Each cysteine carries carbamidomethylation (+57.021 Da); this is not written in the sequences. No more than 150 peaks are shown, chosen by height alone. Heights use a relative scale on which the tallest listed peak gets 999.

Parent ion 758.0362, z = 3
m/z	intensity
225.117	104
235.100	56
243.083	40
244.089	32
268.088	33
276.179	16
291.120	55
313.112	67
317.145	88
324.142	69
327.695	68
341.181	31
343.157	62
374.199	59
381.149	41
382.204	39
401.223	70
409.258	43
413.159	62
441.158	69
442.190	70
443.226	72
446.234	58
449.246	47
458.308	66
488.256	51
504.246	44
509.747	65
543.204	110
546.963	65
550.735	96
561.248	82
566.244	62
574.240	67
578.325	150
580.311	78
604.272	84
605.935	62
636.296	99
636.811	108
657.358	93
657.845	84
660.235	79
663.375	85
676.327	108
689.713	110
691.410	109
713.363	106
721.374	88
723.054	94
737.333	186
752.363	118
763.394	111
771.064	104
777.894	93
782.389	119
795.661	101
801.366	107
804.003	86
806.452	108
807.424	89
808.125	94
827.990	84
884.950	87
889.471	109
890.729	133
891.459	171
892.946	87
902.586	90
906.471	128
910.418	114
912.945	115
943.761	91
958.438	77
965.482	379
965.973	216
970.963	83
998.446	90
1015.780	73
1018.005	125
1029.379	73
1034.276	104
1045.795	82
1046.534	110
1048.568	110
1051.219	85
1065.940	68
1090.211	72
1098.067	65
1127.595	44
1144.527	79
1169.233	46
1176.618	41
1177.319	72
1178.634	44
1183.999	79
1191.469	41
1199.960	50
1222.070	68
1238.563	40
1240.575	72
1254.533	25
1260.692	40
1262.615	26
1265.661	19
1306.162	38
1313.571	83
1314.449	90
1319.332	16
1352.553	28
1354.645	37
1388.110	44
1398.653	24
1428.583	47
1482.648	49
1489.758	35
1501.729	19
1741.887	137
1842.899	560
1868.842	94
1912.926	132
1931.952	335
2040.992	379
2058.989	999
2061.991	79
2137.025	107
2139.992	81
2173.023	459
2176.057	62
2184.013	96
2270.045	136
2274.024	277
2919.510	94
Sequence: VNESTQNWHQLEN[Deamidated]IGNFIK
P(correct): 0.98
Precursor mass error: -2.3 ppm | Share of listed intensity explained: 33% | Observed mass: 2271.087 Da | Residues the ladder does not order: Q6-W8, L11-E12, G15-K19
Assigned peaks: internal-STQ 317.145; b(3) 343.157; b(4)-NH3 413.159; internal-QNWH 566.244; y(5) 578.325; y(10)-NH3^2 580.311; b(10)-NH3^2 604.272; y(11)^2 657.358; y(6) 691.410; precursor-NH3^3 752.363; y(7) 806.452; y(15)-H2O^2 912.945; y(16)^2 965.482; b(17)-NH3^2 998.446; y(9) 1048.568; y(10) 1176.618; y(14) 1741.887; y(15) 1842.899; y(16)-NH3 1912.926; y(17)-H2O 2040.992; y(17) 2058.989; y(18) 2173.023

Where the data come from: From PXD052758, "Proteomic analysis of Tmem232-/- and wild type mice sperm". The origin of the sample is Mus musculus. Recorded for this sample: material: sperm from caudal epididymis; time: 8 weeks old; multiplexed genotypes: Tmem232 knockout and wild type. Proteolysis was carried out with trypsin. Mass spectrometer: timsTOF Pro. Fragment peaks have been charge-reduced to 1+ wherever their charge could be determined.